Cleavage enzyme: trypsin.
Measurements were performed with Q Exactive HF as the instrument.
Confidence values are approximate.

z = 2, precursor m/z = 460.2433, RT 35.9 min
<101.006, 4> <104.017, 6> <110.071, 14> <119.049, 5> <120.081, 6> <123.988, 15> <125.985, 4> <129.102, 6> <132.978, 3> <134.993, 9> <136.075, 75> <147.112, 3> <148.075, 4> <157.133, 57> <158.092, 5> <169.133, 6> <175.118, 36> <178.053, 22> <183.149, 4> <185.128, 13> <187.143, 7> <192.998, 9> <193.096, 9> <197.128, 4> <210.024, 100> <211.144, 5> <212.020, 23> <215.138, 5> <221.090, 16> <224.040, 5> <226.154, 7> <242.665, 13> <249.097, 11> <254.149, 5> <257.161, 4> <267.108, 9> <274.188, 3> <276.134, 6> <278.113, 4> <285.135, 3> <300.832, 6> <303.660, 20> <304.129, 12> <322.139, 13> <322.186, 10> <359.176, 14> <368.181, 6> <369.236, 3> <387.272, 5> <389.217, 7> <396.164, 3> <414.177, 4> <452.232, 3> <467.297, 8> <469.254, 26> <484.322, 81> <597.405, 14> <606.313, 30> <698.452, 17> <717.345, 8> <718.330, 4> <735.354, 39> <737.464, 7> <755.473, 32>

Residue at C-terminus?
R = arginine.

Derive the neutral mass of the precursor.
918.472 Da, calculated as (m/z − 1.00728) × 2.

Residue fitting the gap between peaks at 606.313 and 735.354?
For a gap of 129.041, the match is glutamate (E), with residue mass 129.043.

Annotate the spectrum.
110.071: immonium H, 120.081: immonium F, 157.133: a2, 158.092: y1-NH3, 175.118: y1, 185.128: b2, 303.660: y4(2+), 322.186: y2, 359.176: y5-H2O(2+), 368.181: y5(2+), 396.164: internal EHF-H2O, 414.177: internal EHF, 452.232: y3-NH3, 469.254: y3, 606.313: y4, 717.345: y5-H2O, 718.330: y5-NH3, 735.354: y5

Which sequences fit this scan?
1. AIEHFFR (confident)
Another precursor seems to contribute: YGTLPLVR (2+, m/z 459.77): 221.090: b2, 274.188: y2, 322.139: b3, 387.272: y3, 484.322: y4, 597.405: y5, 698.452: y6, 755.473: y7